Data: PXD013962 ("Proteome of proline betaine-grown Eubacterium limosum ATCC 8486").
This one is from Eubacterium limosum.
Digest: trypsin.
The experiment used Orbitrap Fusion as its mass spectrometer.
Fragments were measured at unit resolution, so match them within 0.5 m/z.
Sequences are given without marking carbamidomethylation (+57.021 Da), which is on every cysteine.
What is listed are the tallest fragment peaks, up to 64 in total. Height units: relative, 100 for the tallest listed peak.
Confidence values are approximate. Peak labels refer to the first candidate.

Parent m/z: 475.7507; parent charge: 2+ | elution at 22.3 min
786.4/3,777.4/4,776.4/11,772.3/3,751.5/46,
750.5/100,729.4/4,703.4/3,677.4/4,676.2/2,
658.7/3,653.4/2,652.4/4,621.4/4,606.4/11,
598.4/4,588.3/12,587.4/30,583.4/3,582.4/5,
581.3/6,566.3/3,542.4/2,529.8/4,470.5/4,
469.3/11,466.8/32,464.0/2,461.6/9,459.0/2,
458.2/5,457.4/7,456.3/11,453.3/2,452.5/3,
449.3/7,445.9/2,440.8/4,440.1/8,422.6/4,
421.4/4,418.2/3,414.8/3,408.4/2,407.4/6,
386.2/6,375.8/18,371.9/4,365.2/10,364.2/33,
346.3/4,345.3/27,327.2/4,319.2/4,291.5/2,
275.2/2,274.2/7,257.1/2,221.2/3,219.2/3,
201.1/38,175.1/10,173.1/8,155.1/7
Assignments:
175.1	y1
274.2	y2
345.3	y3
587.4	y5
750.5	y6
375.8	y6(2+)
201.1	b2
364.2	b3
606.4	b5
677.4	b6
776.4	b7
456.3	y4-18
173.1	a2
449.3	a4
466.8	p-18(2+)
365.2	b3 isotope
751.5	y6 isotope
777.4	b7 isotope
Possible sequences:
  AEYLEAVR | high
Mods: none
Calculated mass: 949.4869 Da
Share of listed intensity explained: 68%
Bond coverage: 5 of 7